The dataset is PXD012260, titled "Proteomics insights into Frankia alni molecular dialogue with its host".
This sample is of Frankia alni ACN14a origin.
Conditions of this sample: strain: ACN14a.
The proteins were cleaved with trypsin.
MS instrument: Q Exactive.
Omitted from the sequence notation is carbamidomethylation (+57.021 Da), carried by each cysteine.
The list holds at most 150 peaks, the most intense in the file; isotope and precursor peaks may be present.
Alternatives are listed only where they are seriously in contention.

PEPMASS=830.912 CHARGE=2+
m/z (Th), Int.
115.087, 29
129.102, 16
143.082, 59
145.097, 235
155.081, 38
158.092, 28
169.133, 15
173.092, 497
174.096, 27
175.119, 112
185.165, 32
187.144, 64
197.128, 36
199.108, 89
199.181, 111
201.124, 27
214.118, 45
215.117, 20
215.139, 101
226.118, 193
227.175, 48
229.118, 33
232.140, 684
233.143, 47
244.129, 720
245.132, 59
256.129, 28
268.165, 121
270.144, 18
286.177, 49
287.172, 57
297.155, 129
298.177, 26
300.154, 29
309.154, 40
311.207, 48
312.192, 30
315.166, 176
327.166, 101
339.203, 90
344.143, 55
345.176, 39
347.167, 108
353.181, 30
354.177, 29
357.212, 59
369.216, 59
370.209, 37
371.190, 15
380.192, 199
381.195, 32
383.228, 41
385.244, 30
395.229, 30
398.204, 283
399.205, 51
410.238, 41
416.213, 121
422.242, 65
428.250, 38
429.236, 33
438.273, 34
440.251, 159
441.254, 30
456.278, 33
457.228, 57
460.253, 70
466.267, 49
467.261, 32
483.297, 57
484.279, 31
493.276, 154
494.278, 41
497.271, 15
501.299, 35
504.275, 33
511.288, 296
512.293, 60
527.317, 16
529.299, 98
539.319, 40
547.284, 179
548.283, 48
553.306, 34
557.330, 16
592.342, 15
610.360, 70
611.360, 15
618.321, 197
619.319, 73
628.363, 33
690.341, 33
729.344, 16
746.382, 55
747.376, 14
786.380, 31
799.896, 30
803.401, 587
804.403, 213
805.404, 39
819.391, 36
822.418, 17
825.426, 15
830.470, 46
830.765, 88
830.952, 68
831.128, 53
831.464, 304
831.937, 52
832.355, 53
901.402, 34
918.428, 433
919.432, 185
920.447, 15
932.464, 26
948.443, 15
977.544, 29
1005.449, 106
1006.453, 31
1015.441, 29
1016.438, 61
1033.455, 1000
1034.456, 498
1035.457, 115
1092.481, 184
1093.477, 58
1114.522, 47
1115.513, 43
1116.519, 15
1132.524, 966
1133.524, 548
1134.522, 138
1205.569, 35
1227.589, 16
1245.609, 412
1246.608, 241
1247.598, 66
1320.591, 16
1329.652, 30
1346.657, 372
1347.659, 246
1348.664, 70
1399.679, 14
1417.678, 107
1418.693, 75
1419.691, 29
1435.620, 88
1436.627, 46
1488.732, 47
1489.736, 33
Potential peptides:
* TAAATLVDDGQASLDGR (0.99)
Modifications: none
Formula: C67H113N21O28
Calculated mass: 1659.8064 Da
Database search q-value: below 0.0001
Organism: Frankia alni
Neutral mass: 1659.809 Da
What each peak is:
y1: 175.119
y2: 232.140
y3: 347.167
y4: 460.253
y5: 547.284
y6: 618.321
y7: 746.382
y8: 803.401
y9: 918.428
y10: 1033.455
y11: 1132.524
y12: 1245.609
y13: 1346.657
y15: 1488.732
b2: 173.092
b3: 244.129
b4: 315.166
b5: 416.213
b6: 529.299
b7: 628.363
y1-17: 158.092
y2-17: 215.117
y8-17: 786.380
y9-17: 901.402
y10-18: 1015.441
y12-18: 1227.589
y14-18: 1399.679
b2-18: 155.081
b3-18: 226.118
b4-18: 297.155
b5-18: 398.204
b6-18: 511.288
b7-18: 610.360
a2: 145.097
a4: 287.172
int(AA-28): 115.087
int(AA): 143.082
int(TL-28): 187.144
int(TL-18): 197.128
int(SL): 201.124
int(AAA): 214.118
int(TL): 215.139
int(LD): 229.118
int(ATL-18): 268.165
int(ATL): 286.177
int(AATL): 357.212
int(ATLV): 385.244
int(TLVD): 429.236
b2 iso1: 174.096
y2 iso1: 233.143
b3 iso1: 245.132
b5-18 iso1: 399.205
b6-18 iso1: 512.293
y5 iso1: 548.283
b7-18 iso1: 611.360
y6 iso1: 619.319
y8 iso1: 804.403
y8 iso2: 805.404
y9 iso1: 919.432
y10 iso1: 1034.456
y10 iso2: 1035.457
y11 iso1: 1133.524
y11 iso2: 1134.522
y12 iso1: 1246.608
y13 iso1: 1347.659
y13 iso2: 1348.664
y15 iso1: 1489.736